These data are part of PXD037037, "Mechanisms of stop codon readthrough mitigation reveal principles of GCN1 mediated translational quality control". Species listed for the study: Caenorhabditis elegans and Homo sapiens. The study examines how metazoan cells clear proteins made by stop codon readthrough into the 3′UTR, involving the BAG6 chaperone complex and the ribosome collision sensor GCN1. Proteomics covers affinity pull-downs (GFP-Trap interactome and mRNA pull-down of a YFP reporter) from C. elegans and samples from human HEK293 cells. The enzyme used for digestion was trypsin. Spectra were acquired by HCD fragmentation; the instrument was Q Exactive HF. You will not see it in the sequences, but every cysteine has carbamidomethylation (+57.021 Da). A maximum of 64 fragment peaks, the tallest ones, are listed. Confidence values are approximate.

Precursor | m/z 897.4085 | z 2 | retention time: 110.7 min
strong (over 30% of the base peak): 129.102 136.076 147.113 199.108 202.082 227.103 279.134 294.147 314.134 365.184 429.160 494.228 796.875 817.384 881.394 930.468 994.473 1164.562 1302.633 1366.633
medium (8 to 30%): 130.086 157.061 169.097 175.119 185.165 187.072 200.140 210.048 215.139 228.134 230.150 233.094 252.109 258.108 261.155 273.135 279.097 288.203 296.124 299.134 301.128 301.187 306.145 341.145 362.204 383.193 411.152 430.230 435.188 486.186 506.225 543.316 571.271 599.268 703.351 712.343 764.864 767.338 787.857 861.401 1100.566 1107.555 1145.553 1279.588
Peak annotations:
994.473: y8
202.082: b2
930.468: y8-CH4SO
129.102: y1-H2O
365.184: y3
429.160: internal PESD
1366.633: y12
314.134: internal PES
147.113: y1
881.394: y7
796.875: y14++
294.147: y2
494.228: y4
817.384: y7-CH4SO
1302.633: y12-CH4SO
1164.562: y10
130.086: y1-NH3
411.152: b4-NH3
599.268: internal PESDGI
486.186: internal PESDG
764.864: y14-CH4SO++
767.338: y6
430.230: y4-CH4SO
1279.588: y11
787.857: y14-H2O++
296.124: internal PES-H2O
341.145: internal NPE
301.187: y3-CH4SO
1107.555: y9
543.316: y5-CH4SO
230.150: y2-CH4SO
299.134: b3
Top candidate: SNPESDGILNCLEAM[Oxidation]K (prob. 0.99)
Precursor error: +3.0 ppm; Bonds covered: 13 of 15; Protein's organism: Caenorhabditis elegans; Precursor neutral mass: 1792.802 Da; Order not fixed by the main ion series: S1-N2, C11-L12